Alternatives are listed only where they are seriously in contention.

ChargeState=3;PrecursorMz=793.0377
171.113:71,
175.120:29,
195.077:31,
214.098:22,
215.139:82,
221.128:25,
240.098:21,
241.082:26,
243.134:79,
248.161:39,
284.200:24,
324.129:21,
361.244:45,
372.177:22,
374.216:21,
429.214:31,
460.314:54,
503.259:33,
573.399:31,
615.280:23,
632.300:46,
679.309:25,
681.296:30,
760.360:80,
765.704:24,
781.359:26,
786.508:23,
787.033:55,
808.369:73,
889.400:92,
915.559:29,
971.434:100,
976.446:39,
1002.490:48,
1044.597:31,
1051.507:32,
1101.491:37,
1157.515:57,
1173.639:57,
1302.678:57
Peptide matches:
- QM(+15.99)ETVRDLEEQLEQEEQAR (0.90)
Modified residues: oxidation on M2; Mass error: +2.1 ppm; Cleavages seen: 8 of 18; Protein: Myosin-11 (nmy-1, Q20641); Location: 947-965; Taxon: Caenorhabditis elegans; Precursor neutral mass: 2376.091 Da
Matched peaks: [(175.12, "y1+"), (372.18, "b6-H2O++"), (374.22, "y3+"), (503.26, "y4+"), (615.28, "y5-NH3+"), (632.30, "y5+"), (679.31, "b11-H2O++"), (760.36, "y6+"), (787.03, "precursor-H2O+++"), (889.40, "y7+"), (1002.49, "y8+"), (1051.51, "y17++"), (1101.49, "b9-NH3+")]
Probably co-isolated: ELWWYGDETSATK, 2+, precursor 793.36. Ions: b2+ 243.13, y2+ 248.16, b3+ 429.21, y8+ 808.37, y9+ 971.43, y10+ 1157.52

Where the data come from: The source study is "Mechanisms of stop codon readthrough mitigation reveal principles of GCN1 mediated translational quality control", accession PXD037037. Organisms in this study: Caenorhabditis elegans and Homo sapiens. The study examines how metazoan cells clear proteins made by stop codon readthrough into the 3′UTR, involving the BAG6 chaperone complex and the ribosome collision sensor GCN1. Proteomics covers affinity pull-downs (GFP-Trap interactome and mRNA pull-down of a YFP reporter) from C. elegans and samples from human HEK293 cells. The proteins had been digested by trypsin. Note that the data were acquired on Q Exactive HF with HCD fragmentation.